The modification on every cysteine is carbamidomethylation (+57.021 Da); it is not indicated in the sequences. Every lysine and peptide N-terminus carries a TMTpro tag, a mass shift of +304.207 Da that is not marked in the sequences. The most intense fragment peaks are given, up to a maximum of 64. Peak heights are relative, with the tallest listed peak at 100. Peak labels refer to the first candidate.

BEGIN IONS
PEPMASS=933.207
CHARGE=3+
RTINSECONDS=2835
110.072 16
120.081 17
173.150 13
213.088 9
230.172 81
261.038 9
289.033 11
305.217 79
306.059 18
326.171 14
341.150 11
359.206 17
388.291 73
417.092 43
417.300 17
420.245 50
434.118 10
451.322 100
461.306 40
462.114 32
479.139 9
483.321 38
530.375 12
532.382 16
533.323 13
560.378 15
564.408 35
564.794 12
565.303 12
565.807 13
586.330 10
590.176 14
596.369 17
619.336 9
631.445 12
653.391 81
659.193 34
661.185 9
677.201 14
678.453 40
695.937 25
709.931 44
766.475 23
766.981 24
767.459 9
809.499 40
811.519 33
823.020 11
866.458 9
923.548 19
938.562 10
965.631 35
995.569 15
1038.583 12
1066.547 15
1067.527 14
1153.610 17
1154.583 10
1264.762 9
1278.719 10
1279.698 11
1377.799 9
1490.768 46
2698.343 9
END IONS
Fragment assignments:
  451.322 y1
  564.408 y2
  678.453 y3
  809.499 y4
  420.245 b1
  533.323 b2
  965.631 b3
  483.321 b3^2
  596.369 b5^2
  653.391 b6^2
  709.931 b7^2
  766.475 b8^2
  823.020 b9^2
  341.150 int(PEN)
  305.217 cleaved tag
  766.981 b8^2 13C
Top hit: DLKPENILLDDNMNIK 99%
Modifications: only the fixed ones
Formula: C105[13C]21H212N24[15N]6O37S
Bond coverage: 12 of 15
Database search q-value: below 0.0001
Species: Mus musculus
Neutral mass: 2796.599 Da
Stretches of unproven order: P4-E5, D10-N12

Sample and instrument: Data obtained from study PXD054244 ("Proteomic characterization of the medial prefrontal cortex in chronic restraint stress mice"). The sample material stems from Mus musculus. Protease: trypsin. Which instrument? Orbitrap Fusion Lumos.